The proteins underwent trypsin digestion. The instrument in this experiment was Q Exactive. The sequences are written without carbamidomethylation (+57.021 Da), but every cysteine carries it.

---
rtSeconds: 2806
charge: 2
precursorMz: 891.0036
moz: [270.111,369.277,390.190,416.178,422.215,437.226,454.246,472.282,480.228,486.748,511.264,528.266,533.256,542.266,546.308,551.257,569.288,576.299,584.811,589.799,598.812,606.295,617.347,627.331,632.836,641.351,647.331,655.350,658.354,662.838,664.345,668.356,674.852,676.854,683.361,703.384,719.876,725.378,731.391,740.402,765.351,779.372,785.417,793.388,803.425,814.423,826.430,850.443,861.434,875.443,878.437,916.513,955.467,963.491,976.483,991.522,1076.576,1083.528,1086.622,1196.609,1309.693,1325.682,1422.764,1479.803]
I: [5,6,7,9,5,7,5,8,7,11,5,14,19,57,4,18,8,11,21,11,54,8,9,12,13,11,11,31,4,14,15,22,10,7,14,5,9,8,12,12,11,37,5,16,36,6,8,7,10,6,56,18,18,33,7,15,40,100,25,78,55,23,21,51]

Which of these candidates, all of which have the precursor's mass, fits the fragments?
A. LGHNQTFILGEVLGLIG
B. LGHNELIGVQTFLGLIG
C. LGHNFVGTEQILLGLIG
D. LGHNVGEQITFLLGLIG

C
Matched b and y fragment ions: 6 for A, 8 for B, 15 for C and 8 for D.

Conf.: 0.99
Peak annotations: 416.178 (int. GTEQ), 422.215 (b_4), 533.256 (b_10-H2O^2), 542.266 (b_10^2), 569.288 (b_5), 589.799 (b_11-H2O^2), 598.812 (b_11^2), 655.350 (b_12^2), 668.356 (b_6), 703.384 (b_13-NH3^2), 725.378 (b_7), 731.391 (b_14-H2O^2), 740.402 (b_14^2), 826.430 (b_8), 955.467 (b_9), 1083.528 (b_10), 1196.609 (b_11), 1309.693 (b_12), 1422.764 (b_13), 1479.803 (b_14)